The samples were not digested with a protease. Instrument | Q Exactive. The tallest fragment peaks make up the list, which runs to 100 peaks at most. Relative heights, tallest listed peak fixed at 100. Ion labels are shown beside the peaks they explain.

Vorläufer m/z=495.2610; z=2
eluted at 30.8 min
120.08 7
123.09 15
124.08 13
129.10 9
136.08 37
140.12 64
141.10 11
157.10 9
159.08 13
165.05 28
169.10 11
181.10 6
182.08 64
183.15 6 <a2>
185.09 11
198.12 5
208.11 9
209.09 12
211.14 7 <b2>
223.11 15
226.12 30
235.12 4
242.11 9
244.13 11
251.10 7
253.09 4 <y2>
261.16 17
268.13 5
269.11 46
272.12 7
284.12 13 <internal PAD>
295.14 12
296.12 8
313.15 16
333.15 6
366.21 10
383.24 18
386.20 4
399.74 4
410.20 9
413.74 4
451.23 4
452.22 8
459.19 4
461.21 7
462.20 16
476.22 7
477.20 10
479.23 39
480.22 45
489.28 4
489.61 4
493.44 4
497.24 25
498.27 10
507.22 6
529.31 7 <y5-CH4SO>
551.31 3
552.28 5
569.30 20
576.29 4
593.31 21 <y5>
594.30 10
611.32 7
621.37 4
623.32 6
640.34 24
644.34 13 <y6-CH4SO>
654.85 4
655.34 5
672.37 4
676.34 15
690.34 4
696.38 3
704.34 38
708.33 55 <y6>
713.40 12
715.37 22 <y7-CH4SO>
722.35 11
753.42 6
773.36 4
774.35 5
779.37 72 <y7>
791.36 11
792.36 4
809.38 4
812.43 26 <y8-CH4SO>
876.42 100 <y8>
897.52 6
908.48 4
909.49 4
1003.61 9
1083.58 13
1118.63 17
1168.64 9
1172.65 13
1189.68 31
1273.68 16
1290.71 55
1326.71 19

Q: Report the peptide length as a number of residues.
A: Residue count: 9.

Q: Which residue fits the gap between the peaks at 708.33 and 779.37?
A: The observed gap, 71.04, agrees with the residue mass of alanine (A), 71.04.

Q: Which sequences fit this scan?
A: LPADIARSM[Oxidation]
Assignment confidence: firm, 99%
Probably mixed in: QPSPSPQSY, charge 2, m/z 495.73; its peaks: 182.08 -> y1; 226.12 -> b2; 269.11 -> y2; 313.15 -> b3; 410.20 -> b4; 497.24 -> b5; 722.35 -> b7; 809.38 -> b8